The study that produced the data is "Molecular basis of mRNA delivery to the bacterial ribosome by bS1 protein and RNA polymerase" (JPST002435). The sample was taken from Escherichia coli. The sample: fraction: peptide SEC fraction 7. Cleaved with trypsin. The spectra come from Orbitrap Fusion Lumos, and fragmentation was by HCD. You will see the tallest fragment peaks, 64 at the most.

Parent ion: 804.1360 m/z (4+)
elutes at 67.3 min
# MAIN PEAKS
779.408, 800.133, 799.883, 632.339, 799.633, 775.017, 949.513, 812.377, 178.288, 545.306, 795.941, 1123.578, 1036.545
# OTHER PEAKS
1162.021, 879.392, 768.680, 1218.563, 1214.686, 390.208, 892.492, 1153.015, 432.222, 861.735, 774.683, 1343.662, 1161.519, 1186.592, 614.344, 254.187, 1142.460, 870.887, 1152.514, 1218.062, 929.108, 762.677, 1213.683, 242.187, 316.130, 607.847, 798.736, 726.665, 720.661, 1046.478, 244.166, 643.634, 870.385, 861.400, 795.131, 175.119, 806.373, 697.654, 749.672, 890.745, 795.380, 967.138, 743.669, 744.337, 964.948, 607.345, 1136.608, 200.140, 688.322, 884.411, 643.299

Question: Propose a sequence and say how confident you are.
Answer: EWLHDSQMDLHDIHIGYSSGIFSLQER
How sure: 0.99

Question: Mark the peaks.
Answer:
mz,ion
175.119,y1
316.130,b2
390.208,y6++
432.222,y3
545.306,y4
632.339,y5
643.299,b16+++
643.634,b16+++ isotope
697.654,b17+++
726.665,b18+++
774.683,b20+++
775.017,b20+++ isotope
779.408,y6
799.633,precursor-H2O++++
799.883,precursor-NH3++++
800.133,precursor-NH3++++ isotope
812.377,b21+++
861.400,b22+++
861.735,b22+++ isotope
870.385,b14-H2O++
870.887,b14-H2O++ isotope
879.392,b14++
892.492,y7
929.108,y24+++
949.513,y8
1036.545,y9
1123.578,y10
1142.460,b9
1152.514,b20-H2O++
1153.015,b20-NH3++
1161.519,b20++
1162.021,b20++ isotope
1218.062,b21++
1218.563,b21++ isotope
1343.662,y12

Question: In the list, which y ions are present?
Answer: y1, y3, y4, y5, y6, y7, y8, y9, y10, y12 and y24.

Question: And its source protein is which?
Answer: Biosynthetic arginine decarboxylase (speA, P21170), residues 419 to 445.

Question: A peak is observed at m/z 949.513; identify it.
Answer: The ion observed at m/z 949.513 is y8. It represents the last 8 residues (GIFSLQER), charge 1+.